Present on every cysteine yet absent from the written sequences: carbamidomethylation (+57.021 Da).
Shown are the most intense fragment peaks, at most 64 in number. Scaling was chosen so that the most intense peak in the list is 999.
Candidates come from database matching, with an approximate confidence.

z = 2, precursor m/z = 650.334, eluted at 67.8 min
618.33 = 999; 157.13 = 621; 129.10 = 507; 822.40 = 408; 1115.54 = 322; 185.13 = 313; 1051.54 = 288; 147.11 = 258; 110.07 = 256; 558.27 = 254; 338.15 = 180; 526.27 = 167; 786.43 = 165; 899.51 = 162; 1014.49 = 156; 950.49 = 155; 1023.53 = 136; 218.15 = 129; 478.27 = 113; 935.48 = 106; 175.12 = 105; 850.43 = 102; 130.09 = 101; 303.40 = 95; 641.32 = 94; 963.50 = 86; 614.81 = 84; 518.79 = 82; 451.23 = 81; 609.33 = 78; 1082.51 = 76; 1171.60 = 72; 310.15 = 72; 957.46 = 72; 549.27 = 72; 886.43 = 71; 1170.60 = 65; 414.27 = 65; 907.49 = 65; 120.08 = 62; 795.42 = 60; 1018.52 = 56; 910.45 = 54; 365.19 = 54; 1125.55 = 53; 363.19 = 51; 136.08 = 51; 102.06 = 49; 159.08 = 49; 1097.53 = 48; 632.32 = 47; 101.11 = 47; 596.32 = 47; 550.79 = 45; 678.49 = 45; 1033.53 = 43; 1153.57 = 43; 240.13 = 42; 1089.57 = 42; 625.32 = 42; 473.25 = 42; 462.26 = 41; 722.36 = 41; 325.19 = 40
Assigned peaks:
618.33	precursor-CH4SO^2+
157.13	a2
129.10	y1-H2O
822.40	b9
1115.54	y11
185.13	b2
1051.54	y11-CH4SO
147.11	y1
558.27	y11^2+
526.27	y11-CH4SO^2+
1014.49	y10
950.49	y10-CH4SO
218.15	y2
478.27	y4
935.48	b10
130.09	y1-NH3
641.32	precursor-H2O^2+
614.81	y12^2+
1082.51	b11
957.46	y9
549.27	y11-H2O^2+
886.43	y8
414.27	y4-CH4SO
907.49	a10
1018.52	b11-CH4SO
365.19	y3
159.08	int TG
1097.53	y11-H2O
101.11	immonium K
1153.57	b12
325.19	b4-H2O
Candidates: {"AITGASLADIM[Oxidation]AK with a sodium ion in place of a proton (+21.982 Da) (unlocalised)": "90%"}
Protein match: Large ribosomal subunit protein eL24 (RPL24, P83731)
Position in protein: 81-93
Protein's organism: Homo sapiens
Observed mass: 1298.653 Da

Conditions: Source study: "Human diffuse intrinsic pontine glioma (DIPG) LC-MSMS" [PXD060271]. Species of origin: Homo sapiens. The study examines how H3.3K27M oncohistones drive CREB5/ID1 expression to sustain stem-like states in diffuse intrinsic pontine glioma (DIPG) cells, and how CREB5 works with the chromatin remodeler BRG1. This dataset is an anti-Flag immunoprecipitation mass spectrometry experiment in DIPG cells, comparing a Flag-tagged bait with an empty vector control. Proteins were proteolysed with trypsin. Setup: Q Exactive HF, HCD.